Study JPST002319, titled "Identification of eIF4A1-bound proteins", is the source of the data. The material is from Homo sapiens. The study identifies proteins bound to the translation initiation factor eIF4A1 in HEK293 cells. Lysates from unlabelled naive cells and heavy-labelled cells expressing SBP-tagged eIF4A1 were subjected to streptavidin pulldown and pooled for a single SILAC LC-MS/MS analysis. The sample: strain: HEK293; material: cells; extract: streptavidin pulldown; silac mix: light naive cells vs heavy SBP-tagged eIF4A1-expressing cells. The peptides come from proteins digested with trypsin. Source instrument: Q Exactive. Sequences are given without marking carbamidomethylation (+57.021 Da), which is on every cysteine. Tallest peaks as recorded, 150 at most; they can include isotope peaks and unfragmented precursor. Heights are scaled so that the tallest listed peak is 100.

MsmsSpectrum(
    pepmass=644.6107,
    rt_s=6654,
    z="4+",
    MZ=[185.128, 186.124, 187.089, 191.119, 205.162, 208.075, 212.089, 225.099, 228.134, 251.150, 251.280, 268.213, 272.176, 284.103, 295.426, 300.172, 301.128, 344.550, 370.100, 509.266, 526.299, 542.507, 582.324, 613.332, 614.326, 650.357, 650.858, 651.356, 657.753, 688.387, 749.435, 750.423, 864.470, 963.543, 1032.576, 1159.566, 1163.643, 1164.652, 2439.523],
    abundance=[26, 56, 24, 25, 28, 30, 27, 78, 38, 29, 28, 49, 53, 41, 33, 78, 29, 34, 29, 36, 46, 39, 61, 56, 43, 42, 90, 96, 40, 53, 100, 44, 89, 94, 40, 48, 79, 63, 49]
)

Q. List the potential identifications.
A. IWNVHSVLNVLHSLVDK(+8.01)SNINR(+10.01) [high, 99%]

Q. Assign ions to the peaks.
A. 185.128 = y1 | 526.299 = y4 | 613.332 = y5 | 749.435 = y6 | 864.470 = y7 | 963.543 = y8 | 1163.643 = y10 | 582.324 = y10²⁺ | 650.858 = y11²⁺ | 688.387 = y18³⁺ | 300.172 = b2 | 750.423 = b13²⁺ | 509.266 = y4-NH3 | 272.176 = a2 | 225.099 = internal HS | 228.134 = internal LN | 251.150 = internal LH | 651.356 = y11²⁺ 13C | 1164.652 = y10 13C

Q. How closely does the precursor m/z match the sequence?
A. The expected m/z is 644.6110, making the error -0.5 ppm.

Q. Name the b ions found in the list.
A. b2 and b13.